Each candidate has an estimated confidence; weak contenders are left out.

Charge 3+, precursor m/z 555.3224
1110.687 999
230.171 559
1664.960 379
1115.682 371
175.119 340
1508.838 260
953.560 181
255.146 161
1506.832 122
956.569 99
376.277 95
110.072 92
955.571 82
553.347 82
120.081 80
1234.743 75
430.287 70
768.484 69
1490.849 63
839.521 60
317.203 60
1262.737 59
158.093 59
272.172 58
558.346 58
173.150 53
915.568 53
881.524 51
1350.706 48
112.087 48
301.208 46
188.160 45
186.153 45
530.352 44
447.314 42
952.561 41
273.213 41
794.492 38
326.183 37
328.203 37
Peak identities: 112.087 is Imm-R-NH3, 120.081 is Imm-F, 158.093 is y1-NH3, 175.119 is y1, 230.171 is tag ion, 273.213 is a1, 301.208 is b1, 915.568 is b4
Ranked matches:
1) [+229.1629]-AQK[+229.1629]EAAGFLDR (0.90)
PTMs: a TMT 6/10/11-plex tag on the N-terminus and a TMT 6/10/11-plex tag on K3
Molecular formula: C68[13C]8H124N18[15N]2O21
Bond coverage: 3 of 10
Organism: Homo sapiens

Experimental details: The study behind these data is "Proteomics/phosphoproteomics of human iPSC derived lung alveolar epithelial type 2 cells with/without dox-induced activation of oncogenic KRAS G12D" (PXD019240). The sample was taken from Homo sapiens. Sample conditions: strain: iPSC line with NKX2-1 GFP and SFTPC tdTomato reporters; material: iPSC-derived alveolar epithelial type 2 cells; genotype: doxycycline-inducible KRAS G12D in AAVS1; extract: whole proteome; tmt mix: doxycycline vs vehicle. Cleaved with trypsin. Acquisition instrument: Q Exactive HF-X. Charge deconvolution was applied to those fragments whose charge was readable.